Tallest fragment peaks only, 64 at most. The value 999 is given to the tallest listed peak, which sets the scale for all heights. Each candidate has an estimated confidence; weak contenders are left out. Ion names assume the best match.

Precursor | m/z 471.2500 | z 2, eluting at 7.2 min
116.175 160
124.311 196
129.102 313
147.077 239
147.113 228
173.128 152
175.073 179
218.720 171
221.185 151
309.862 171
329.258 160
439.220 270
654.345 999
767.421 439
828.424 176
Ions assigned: {"y1 +K": 147.113, "y3 +YE": 439.220, "y5 +SK": 654.345, "y6 +I": 767.421, "b2 +SS": 175.073, "y1-H2O": 129.102, "a2": 147.077}
Candidate sequences:
- SSISKYEK | 98%
Molecular formula: C41H68N10O15; Calculated monoisotopic mass: 940.4866 Da; Precursor mass error: -1.2 ppm; Explained intensity: 67%; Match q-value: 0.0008; Order taken from the database: S4-K5, Y6-E7

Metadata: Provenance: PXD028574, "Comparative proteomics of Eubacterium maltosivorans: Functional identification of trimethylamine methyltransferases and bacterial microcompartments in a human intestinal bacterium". The analysed material came from Eubacterium maltosivorans. The sample: material: cells; medium: basal medium with 2.5 g/L peptone and 2.5 g/L yeast extract; treatment: choline; dose: 20 mM; time: late exponential phase. Digestion: trypsin. Run on Orbitrap Exploris 480, fragmented with HCD.